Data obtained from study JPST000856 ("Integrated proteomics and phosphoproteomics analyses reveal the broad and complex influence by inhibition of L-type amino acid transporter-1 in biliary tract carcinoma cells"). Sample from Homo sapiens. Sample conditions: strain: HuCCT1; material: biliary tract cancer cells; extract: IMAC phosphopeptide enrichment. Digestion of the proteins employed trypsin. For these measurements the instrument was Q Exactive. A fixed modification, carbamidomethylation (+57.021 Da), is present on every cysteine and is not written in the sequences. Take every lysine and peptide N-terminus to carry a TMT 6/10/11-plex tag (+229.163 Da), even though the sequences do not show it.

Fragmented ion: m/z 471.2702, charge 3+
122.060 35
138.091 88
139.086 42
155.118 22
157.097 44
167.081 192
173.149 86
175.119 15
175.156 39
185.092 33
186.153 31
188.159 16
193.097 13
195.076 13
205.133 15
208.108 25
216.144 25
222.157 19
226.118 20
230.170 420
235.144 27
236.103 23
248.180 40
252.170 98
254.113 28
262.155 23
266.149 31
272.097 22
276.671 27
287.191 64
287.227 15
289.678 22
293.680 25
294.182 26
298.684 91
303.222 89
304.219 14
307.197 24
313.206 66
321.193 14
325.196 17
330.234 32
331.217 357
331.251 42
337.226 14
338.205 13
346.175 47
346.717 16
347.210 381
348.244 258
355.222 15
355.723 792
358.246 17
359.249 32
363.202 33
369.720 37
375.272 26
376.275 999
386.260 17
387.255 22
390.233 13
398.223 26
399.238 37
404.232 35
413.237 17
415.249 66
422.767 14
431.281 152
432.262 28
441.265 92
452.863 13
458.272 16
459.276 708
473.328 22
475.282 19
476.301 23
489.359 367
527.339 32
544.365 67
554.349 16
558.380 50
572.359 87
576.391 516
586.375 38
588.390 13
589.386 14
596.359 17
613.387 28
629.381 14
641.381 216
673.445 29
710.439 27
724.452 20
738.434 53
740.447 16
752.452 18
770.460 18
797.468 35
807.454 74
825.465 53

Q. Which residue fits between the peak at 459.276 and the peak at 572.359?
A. The two peaks differ by 113.083; this matches leucine or isoleucine (L/I), residue mass 113.084.

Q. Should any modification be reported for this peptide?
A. Yes. On the peptide: phosphorylation on S4.

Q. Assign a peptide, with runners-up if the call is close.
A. TQLS(ph)PSIK
Match confidence: 0.99
Other possibilities: none found

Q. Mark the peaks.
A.
y1: 376.275
y2: 489.359
y3: 576.391
y4: 673.445
y4^2: 337.226
b1: 331.217
b2: 459.276
b3: 572.359
y1-17: 359.249
y3-18: 558.380
b2-18: 441.265
b3-18: 554.349
b4-98: 641.381
b5-98: 738.434
b6-98: 825.465
a1: 303.222
a2: 431.281
a3: 544.365
int PS-28: 157.097
int PS-18: 167.081
int PS: 185.092
cleaved tag: 230.170

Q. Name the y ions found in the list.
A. y1, y2, y3 and y4.

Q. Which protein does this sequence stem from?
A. Biorientation of chromosomes in cell division protein 1-like 1 (BOD1L1, Q8NFC6), residues 3016 to 3023.